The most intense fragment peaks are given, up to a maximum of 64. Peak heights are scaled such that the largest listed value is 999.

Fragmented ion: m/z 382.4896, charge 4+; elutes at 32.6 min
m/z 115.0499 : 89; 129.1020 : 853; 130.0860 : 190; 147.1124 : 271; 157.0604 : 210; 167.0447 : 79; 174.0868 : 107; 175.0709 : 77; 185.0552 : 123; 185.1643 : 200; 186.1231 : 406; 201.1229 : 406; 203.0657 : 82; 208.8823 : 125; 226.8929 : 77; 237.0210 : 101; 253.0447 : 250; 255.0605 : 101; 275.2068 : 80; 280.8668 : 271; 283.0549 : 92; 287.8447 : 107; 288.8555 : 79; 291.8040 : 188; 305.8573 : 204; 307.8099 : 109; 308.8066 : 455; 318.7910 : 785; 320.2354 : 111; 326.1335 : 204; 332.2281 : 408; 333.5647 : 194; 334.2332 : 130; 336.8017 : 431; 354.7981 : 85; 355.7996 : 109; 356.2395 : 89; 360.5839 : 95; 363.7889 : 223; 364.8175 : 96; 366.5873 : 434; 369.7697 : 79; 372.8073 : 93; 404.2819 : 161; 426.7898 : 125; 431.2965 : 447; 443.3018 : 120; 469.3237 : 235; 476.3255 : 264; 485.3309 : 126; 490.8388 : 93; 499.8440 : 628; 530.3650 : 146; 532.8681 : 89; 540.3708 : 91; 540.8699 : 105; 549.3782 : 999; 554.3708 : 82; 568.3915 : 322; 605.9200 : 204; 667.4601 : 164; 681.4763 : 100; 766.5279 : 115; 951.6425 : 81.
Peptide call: NSDIVIRAKVVGKK
Posterior probability: 0.99
Mods: none
Formula: C67H123N21O19
Mass error: -0.7 ppm
Share of listed intensity explained: 43%
Bonds covered: 9 of 13
Protein's organism: Homo sapiens
Ions assigned: 549.3782 (y10++) | 129.1020 (y1-H2O+) | 499.8440 (y9++) | 431.2965 (y4+) | 366.5873 (y10+++) | 332.2281 (y3+) | 147.1124 (y1+) | 469.3237 (internal IRAK) | 605.9200 (y11++) | 333.5647 (y9+++) | 130.0860 (y1-NH3+) | 404.2819 (y11+++) | 530.3650 (y5+) | 185.0552 (b2-NH3+) | 443.3018 (y8++) | 174.0868 (a2+) | 540.8699 (y10-NH3++) | 356.2395 (internal RAK) | 275.2068 (y2+)

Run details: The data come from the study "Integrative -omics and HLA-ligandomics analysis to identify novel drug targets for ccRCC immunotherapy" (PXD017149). Sampled organism(s): Homo sapiens. Conditions of this sample: material: tumor tissue; clinical group: clear cell renal cell carcinoma; extract: HLA class II peptides (Tü39 and L243 immunoprecipitation). The peptides were measured without protease digestion. Fragment spectra were generated by HCD and measured on LTQ Orbitrap.